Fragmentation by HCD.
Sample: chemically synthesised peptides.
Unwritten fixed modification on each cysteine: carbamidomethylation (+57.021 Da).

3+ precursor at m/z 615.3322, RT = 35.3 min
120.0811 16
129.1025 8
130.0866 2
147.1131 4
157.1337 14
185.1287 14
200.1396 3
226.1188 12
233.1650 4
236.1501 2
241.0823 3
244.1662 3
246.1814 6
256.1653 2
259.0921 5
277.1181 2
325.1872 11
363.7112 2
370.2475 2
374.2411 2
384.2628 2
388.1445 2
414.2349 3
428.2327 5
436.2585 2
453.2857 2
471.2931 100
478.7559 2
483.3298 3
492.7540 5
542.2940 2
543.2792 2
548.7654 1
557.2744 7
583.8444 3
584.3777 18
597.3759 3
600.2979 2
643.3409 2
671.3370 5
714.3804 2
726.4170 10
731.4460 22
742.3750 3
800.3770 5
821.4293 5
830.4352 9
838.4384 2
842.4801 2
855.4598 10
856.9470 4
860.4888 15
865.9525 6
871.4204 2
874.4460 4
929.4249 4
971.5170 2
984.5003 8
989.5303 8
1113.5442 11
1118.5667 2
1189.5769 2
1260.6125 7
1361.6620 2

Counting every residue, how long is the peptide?
16 residues long.

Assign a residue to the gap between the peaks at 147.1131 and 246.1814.
Spacing 99.0683 -> valine (V), residue mass 99.0684.

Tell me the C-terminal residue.
The residue is lysine (K).

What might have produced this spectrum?
LAAKVNEEEEFIPQVK
P(correct): 0.99

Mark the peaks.
147.1131  y1
246.1814  y2
374.2411  y3
471.2931  y4
236.1501  y4^2+
584.3777  y5
731.4460  y6
860.4888  y7
989.5303  y8
1118.5667  y9
1361.6620  y11
830.4352  y14^2+
865.9525  y15^2+
185.1287  b2
256.1653  b3
384.2628  b4
483.3298  b5
597.3759  b6
726.4170  b7
363.7112  b7^2+
855.4598  b8
428.2327  b8^2+
984.5003  b9
492.7540  b9^2+
1113.5442  b10
557.2744  b10^2+
1260.6125  b11
129.1025  y1-18
130.0866  y1-17
453.2857  y4-18
842.4801  y7-18
971.5170  y8-18
821.4293  y14-18^2+
856.9470  y15-18^2+
233.1650  b5-18^2+
838.4384  b8-17
548.7654  b10-17^2+
157.1337  a2
200.1396  int. AK
226.1188  int. PQ
241.0823  int. EE-18
259.0921  int. EE
277.1181  int. EF
325.1872  int. PQV
370.2475  int. AAKV
120.0811  imm F

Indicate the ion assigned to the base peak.
The peak at m/z 471.2931 is assigned to y4, which represents the last 4 residues (PQVK), charge 1+.